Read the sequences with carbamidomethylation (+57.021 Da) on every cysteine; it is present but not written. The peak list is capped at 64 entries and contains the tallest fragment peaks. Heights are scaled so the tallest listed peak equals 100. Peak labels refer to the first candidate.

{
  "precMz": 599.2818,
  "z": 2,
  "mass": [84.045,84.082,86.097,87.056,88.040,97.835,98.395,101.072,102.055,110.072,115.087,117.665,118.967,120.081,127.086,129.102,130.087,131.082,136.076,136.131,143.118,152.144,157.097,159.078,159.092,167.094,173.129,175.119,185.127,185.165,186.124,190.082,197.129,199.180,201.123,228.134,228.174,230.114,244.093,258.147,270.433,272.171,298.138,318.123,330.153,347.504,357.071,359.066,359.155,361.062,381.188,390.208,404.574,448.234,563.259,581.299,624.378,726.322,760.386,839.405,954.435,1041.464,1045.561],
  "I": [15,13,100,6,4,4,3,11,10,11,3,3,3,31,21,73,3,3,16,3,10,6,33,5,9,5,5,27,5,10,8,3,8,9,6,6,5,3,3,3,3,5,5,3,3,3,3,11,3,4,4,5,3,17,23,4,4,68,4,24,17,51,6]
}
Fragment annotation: 175.119 y1 +R, 448.234 y3 +LC, 563.259 y4 +D, 726.322 y5 +Y, 839.405 y6 +L, 954.435 y7 +D, 1041.464 y8 +S, 157.097 b2 +GV, 359.155 b4 +SD, 318.123 y2-NH3, 129.102 a2, 86.097 L/I immonium, 88.040 D immonium, 136.076 Y immonium
Hits:
1) GVSDLYDLCR 0.99
Mods: only the fixed ones
Formula: C50H80N14O18S
Calculated monoisotopic mass: 1196.5496 Da
Precursor error: -0.4 ppm
Intensity explained: 59%
Bond coverage: 7 of 9
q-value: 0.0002
Precursor neutral mass: 1196.549 Da

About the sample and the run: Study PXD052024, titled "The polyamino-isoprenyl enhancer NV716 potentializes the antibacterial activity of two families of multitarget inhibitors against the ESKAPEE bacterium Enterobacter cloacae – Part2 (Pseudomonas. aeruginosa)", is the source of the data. Sampled organism(s): Pseudomonas aeruginosa BWHPSA046. Recorded for this sample: strain: PAO1; material: total cell lysate; extract: streptavidin enrichment of desthiobiotin-clicked proteins. Enzyme: trypsin. Acquired on Q Exactive Plus. Peaks come from MaxQuant's processed lists, in which most multiply charged fragments are given as 1+.